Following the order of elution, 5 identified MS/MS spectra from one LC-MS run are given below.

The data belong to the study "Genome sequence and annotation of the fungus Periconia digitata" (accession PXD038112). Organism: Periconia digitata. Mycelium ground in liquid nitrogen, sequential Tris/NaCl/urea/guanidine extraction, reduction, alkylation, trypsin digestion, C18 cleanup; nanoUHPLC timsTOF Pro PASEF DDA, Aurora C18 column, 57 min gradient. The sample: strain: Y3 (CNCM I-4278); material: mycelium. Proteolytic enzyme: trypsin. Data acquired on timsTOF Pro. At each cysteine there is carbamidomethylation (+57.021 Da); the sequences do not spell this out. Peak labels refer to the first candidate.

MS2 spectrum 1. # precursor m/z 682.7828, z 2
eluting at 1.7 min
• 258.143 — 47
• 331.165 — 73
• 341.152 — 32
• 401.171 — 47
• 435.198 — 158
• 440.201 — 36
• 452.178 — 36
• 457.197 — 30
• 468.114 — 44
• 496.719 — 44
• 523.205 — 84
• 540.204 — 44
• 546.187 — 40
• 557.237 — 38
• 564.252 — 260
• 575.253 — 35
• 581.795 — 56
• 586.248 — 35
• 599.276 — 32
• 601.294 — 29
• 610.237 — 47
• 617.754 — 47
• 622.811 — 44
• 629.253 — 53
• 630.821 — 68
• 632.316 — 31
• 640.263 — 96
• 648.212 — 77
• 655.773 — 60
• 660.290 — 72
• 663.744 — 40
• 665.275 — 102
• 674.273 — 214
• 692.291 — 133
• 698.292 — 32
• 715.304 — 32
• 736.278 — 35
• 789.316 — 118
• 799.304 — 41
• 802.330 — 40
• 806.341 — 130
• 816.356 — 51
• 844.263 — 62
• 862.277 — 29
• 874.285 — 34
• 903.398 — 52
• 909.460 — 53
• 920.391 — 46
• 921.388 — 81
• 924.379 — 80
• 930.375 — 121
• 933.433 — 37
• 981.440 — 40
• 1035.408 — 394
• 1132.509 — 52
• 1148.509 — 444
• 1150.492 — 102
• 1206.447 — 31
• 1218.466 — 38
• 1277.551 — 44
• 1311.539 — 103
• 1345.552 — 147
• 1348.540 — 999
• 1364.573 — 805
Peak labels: 258.143 y2-NH3; 435.198 y3; 452.178 y7-NH3++; 564.252 y4; 674.273 precursor-NH3++; 692.291 y5; 789.316 y6-NH3; 806.341 y6; 920.391 y7; 930.375 b8; 1035.408 y8; 1148.509 y9; 1218.466 b10; 1277.551 y10; 1364.573 precursor
Leading candidate: SELDNNQECQK
Match probability: 0.99
Close rivals: none

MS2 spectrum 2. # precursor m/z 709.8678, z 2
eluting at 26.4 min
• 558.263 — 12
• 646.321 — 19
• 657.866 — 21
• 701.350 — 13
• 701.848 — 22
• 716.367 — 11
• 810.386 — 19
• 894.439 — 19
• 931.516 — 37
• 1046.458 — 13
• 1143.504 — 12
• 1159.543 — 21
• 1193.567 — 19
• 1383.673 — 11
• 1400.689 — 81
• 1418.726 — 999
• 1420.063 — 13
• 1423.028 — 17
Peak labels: 701.350 precursor-NH3++; 701.848 precursor-NH3++ isotope; 894.439 y7; 1046.458 b9; 1159.543 b10; 1193.567 y10
Leading candidate: KPDIATCMEILK
Match probability: 0.90
Close rivals: none

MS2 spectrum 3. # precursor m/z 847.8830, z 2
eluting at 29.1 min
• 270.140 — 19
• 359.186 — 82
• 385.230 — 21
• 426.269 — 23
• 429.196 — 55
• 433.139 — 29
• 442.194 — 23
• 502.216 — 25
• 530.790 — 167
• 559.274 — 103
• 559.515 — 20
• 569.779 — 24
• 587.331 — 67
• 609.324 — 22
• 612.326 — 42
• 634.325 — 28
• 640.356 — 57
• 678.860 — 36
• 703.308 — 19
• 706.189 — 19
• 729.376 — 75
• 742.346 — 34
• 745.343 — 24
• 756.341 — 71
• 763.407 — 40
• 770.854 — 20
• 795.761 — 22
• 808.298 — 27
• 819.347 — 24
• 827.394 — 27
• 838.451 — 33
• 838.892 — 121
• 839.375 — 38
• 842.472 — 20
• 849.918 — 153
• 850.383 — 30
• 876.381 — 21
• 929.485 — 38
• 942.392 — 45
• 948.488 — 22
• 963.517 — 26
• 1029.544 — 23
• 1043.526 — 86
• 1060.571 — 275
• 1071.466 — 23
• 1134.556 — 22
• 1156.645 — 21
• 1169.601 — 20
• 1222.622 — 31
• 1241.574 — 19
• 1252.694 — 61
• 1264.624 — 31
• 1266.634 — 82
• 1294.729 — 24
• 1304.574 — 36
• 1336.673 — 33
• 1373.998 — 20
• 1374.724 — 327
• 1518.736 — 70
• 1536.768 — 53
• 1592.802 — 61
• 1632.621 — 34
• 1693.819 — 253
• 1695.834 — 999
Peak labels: 433.139 b4; 559.274 y5; 729.376 y7; 838.892 precursor-H2O++; 839.375 precursor-NH3++; 842.472 y8
Leading candidate: MDDAQYELGIPSAER
Match probability: 0.90
Close rivals: none

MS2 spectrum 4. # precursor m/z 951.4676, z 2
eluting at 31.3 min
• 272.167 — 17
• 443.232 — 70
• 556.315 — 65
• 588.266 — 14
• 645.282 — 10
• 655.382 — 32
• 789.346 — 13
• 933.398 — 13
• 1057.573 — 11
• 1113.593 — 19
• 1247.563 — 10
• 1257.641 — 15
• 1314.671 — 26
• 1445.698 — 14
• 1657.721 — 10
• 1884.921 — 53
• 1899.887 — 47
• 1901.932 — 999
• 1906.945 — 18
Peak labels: 272.167 y2; 443.232 y4; 556.315 y5; 588.266 b5; 645.282 b6; 655.382 y6; 789.346 b8; 933.398 b10; 1113.593 y11; 1247.563 b13; 1257.641 y13; 1314.671 y14; 1445.698 y15; 1657.721 y17-H2O; 1901.932 precursor
Leading candidate: LLDDMGGSGSNSLVIGNPR
Match probability: 0.99
Close rivals: none

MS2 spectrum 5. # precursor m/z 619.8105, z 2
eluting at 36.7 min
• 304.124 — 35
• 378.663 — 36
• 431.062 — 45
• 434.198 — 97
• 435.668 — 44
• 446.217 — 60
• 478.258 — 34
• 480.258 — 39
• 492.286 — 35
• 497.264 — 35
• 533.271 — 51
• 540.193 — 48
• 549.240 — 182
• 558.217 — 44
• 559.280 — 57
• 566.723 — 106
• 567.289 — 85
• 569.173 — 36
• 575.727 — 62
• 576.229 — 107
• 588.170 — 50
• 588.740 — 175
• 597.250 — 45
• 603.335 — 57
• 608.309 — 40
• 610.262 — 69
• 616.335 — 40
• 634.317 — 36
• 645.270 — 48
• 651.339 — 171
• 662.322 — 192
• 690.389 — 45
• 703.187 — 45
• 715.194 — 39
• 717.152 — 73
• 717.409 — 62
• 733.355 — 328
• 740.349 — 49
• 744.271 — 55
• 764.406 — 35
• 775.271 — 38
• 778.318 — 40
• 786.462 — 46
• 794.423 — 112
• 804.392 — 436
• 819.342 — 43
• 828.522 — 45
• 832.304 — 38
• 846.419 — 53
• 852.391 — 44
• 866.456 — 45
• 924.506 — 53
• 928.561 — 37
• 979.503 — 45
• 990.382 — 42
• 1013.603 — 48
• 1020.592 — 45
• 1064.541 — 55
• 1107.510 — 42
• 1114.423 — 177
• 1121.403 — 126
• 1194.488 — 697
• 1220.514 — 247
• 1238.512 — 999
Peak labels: 304.124 b3-H2O; 549.240 y5; 559.280 b6-H2O; 567.289 y11-H2O++; 662.322 y6; 733.355 y7; 804.392 y8; 1064.541 y10
Leading candidate: SSFLAALAGDMR
Match probability: 0.90
Close rivals: none